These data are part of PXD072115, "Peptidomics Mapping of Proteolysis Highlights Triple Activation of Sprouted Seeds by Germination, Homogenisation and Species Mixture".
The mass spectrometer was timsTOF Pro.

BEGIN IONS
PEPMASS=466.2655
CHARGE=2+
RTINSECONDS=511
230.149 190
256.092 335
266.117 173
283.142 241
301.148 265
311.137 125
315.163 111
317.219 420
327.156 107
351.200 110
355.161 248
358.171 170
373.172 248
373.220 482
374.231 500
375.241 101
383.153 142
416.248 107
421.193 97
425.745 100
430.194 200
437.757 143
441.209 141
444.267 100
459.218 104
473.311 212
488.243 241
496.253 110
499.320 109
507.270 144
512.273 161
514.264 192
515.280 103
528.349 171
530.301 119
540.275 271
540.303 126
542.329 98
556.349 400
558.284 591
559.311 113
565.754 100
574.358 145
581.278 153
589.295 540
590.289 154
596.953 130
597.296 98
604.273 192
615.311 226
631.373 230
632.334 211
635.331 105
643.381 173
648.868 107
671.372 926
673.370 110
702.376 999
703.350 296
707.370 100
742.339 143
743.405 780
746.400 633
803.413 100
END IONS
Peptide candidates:
1) TKLTDPTR	99%
Molecular formula: C39H70N12O14
Error: +3.2 ppm
Bonds covered: 4 of 7
From protein: LIM domain-containing protein A-like isoform X1 (LOC101511316, A0A1S2Z626)
Residues: 179-186
Species: Cicer arietinum
Residues whose order the peaks leave open: T1-K2, P6-R8
Peaks accounted for: 373.220 [y3] | 488.243 [y4] | 589.295 [y5] | 702.376 [y6] | 230.149 [b2] | 559.311 [b5]